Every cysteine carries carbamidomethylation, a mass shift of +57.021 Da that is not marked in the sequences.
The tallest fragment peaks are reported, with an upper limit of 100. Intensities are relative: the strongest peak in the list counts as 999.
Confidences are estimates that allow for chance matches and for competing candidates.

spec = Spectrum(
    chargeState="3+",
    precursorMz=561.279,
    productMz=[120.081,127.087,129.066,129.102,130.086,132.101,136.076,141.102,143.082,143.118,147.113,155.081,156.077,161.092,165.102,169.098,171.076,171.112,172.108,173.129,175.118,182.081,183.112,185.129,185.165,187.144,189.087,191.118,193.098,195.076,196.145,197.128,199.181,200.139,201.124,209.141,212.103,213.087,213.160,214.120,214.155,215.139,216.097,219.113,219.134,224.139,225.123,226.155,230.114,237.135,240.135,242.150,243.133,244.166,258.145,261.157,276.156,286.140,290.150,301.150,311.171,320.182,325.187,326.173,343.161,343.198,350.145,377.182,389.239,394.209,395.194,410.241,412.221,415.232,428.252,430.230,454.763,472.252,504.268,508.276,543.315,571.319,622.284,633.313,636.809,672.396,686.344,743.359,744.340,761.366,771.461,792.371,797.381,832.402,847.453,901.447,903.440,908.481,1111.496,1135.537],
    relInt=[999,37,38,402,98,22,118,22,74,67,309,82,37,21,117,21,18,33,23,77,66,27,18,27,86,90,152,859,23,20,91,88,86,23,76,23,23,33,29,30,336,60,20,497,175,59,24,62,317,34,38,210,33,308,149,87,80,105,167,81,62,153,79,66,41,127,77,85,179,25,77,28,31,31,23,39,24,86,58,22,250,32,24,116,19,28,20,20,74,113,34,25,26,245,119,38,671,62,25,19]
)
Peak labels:
ion	m/z
y(1)	147.113
y(2)	261.157
y(4)	415.232
y(5)	472.252
y(6)	571.319
y(7)	686.344
y(9)	901.447
y(11)	1135.537
y(12)^2	636.809
b(2)	155.081
b(3)	212.103
b(4)	311.171
b(5)	410.241
y(1)-18	129.102
y(1)-17	130.086
y(3)-17	301.150
y(8)-17	797.381
a(2)	127.087
Imm-F	120.081
Assignment: PGGVVHSFSQDVGPGNK
Assignment confidence: 98%
Runners-up: n/a
Mods: none
Protein: Myeloid-derived growth factor (Mydgf, Q9CPT4)
Position in protein: 37-53
Species: Mus musculus
Observed mass: 1680.815 Da

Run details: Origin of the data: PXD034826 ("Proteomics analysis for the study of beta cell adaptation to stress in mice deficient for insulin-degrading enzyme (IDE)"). Biological source: Mus musculus. The study asks how deficiency of insulin-degrading enzyme (IDE) affects protein homeostasis and the unfolded protein response in pancreatic beta cells. Islets from three IDE knockout and three wild-type non-obese diabetic (NOD) mice were compared by label-free proteomics, each sample injected three times. Proteins were digested with trypsin. What were the spectra measured on? timsTOF. The peak lists were processed by MaxQuant, which moves fragments of known charge to their 1+ m/z.